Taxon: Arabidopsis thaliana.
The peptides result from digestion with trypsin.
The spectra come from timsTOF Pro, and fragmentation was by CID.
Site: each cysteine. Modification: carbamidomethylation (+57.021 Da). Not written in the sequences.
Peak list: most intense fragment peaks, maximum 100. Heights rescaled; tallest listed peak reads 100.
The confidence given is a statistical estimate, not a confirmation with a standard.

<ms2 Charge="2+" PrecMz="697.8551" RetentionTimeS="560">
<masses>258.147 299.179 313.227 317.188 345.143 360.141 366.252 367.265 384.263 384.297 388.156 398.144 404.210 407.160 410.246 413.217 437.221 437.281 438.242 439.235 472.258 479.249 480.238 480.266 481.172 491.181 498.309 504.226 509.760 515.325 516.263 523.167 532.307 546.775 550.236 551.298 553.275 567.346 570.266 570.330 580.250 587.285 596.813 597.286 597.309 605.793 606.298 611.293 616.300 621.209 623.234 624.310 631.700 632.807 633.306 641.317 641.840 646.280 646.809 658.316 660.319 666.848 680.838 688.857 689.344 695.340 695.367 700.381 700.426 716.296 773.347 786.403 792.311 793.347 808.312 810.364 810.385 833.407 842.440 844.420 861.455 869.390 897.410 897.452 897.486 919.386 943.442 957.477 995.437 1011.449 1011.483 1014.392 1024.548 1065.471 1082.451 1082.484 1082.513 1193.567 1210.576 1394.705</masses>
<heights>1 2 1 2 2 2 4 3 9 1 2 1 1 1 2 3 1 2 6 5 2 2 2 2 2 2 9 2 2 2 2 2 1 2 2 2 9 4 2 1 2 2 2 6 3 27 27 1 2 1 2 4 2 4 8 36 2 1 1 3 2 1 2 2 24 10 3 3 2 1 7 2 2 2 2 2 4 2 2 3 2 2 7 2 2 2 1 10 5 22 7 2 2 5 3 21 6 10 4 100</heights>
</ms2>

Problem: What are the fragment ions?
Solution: y3 +YQK (438.24), y4 +D (553.28), y5 +A (624.31), y6 +A (695.34), y7 +D (810.36), y8 +S (897.41), y9 +N (1011.45), y10 +A (1082.48), y11 +K (1210.58), y11(2+) (605.79), y12(2+) +A (641.32), b3 +IAK (313.23), b4 +A (384.26), b5 +N (498.31), b7 +SD (700.38), b9 +AA (842.44), b10 +D (957.48), b10(2+) (479.25), y2-NH3 (258.15), y5-H2O (606.30), y7-NH3 (793.35), y10-NH3 (1065.47), y11-NH3 (1193.57), y11-NH3(2+) (597.29), y12-NH3(2+) (632.81), b4-H2O (366.25), b9-NH3(2+) (413.22), b12-NH3(2+) (616.30), precursor-H2O(2+) (688.86), precursor-NH3(2+) (689.34), precursor (1394.71), internal-SDAA (345.14), internal-DYQ (407.16)

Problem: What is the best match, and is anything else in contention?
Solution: {"IAKANSDAADYQK": "firm"}

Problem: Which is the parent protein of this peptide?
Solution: Small ribosomal subunit protein eS6z (RPS6A, O48549), residues 203 to 215; number of other genes with the same peptide: 4.

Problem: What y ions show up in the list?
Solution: y3, y4, y5, y6, y7, y8, y9, y10, y11 and y12.

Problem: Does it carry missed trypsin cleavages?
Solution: n = 1; after K3.

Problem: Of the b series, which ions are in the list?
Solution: b3, b4, b5, b7, b9 and b10.